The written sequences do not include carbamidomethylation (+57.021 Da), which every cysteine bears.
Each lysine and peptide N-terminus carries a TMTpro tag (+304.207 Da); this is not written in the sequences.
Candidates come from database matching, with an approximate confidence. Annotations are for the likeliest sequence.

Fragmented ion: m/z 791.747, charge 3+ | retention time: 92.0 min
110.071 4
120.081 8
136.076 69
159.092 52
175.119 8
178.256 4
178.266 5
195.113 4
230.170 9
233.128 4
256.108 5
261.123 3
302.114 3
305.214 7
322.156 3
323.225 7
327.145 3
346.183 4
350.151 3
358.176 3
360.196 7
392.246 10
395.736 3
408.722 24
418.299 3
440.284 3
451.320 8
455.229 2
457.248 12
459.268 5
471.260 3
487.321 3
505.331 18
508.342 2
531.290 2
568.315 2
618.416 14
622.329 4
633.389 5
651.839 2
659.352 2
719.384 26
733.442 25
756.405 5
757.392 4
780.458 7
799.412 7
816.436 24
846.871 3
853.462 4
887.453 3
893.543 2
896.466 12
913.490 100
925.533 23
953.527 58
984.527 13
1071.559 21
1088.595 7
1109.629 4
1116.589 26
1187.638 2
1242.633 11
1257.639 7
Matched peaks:
136.08 → immonium Y
159.09 → immonium W
175.12 → y1
195.11 → int. PP
233.13 → int. PY-CO
261.12 → int. PY
305.21 → intact tag
322.16 → int. YW-CO
346.18 → y3
350.15 → int. YW
358.18 → int. PPY
360.20 → y6²⁺
392.25 → b1
408.72 → y7²⁺
455.23 → int. PPPY
457.25 → y8²⁺
459.27 → y4
471.26 → int. PPYL
487.32 → b2-H2O
505.33 → b2
568.32 → int. PPPYL
618.42 → b3
622.33 → y5
719.38 → y6
733.44 → b4
799.41 → y7-NH3
816.44 → y7
896.47 → y8-NH3
913.49 → y8
925.53 → a6
953.53 → b6
984.53 → y9
1071.56 → y10
1088.60 → a7
1116.59 → b7
1257.64 → y11
Peptide: SLLDGYYWSAPPPYLGNR
Probability: 0.99
Modified residues: only the fixed ones
Molecular formula: C106[13C]7H162N24[15N]2O30
Theoretical neutral mass: 2372.2126 Da
Source protein: Laminin subunit alpha-2 (Lama2, Q60675)
Location: 573-590
Precursor neutral mass: 2372.219 Da
Order not shown by the fragments: G5-Y6, G16-N17

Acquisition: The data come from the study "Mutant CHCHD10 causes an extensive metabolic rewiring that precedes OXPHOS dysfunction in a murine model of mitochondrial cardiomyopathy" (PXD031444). Species sampled: Mus musculus. Recorded for this sample: material: heart. Protein digestion was performed with trypsin. The spectra come from Orbitrap Fusion Lumos, and fragmentation was by HCD.